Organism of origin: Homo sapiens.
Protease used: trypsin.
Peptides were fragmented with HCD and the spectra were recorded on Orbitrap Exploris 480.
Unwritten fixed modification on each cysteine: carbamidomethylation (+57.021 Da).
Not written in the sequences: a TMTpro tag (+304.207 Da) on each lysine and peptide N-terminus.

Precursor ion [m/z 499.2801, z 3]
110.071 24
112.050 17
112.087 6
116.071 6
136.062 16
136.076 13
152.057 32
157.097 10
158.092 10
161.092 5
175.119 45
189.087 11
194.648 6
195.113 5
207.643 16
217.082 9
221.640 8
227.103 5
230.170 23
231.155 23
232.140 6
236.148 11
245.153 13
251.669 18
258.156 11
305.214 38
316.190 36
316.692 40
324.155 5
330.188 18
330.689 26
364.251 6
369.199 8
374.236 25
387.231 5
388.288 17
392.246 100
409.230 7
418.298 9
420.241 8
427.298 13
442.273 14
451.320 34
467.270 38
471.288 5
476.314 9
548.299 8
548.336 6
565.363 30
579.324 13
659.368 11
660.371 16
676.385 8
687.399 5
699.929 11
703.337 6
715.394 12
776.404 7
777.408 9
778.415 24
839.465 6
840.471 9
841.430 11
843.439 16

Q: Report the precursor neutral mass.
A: 1494.818 Da. Working: subtract the proton mass 1.00728 from the m/z, then multiply by 3.

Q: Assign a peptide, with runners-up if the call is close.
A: SPPESENK [0.99]

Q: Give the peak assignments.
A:
305.214,intact tag
364.251,a1
392.246,b1
451.320,y1
471.288,b2-H2O
548.336,y2-NH3
565.363,y2
676.385,y3-H2O
687.399,a4
715.394,b4

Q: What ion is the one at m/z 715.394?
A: The ion b4 accounts for m/z 715.394: the first 4 residues (SPPE), charge 1+.

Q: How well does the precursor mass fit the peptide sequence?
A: The error is +0.6 ppm, given a calculated m/z of 499.2798.

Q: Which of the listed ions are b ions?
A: b1 and b4.